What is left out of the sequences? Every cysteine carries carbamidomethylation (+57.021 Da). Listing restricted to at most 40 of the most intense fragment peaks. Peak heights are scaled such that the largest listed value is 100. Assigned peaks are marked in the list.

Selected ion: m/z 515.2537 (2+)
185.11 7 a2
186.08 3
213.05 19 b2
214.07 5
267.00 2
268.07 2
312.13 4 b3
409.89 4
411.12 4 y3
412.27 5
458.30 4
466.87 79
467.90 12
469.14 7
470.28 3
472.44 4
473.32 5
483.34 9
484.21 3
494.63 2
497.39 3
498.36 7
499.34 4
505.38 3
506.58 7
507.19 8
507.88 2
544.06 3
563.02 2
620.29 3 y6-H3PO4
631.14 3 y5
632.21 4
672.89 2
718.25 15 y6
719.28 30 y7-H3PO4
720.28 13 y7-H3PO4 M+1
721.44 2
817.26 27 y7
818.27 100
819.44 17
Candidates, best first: {"VLVSYGS(+79.97)PK": "99%"}
PTMs: phosphorylation on S7
Error: -1.5 ppm
Share of listed intensity explained: 29%
Bonds covered: 4 of 8
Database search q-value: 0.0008
Protein: A kinase anchor protein 11 (Akap11, E9Q777)
Location: 238-246
Stretches of unproven order: V1-L2, Y5-G6, S7-K9

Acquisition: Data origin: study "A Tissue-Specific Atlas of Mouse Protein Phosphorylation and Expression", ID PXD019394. Organism(s): Mus musculus. Experimental condition: run type: fraction series; material: testis; extract: phosphopeptides, SCX-IMAC enrichment; fraction: 4. The sample was digested using trypsin. Run on LTQ Orbitrap, fragmented with CID. Fragment masses are of low resolution, good to about 0.5 m/z.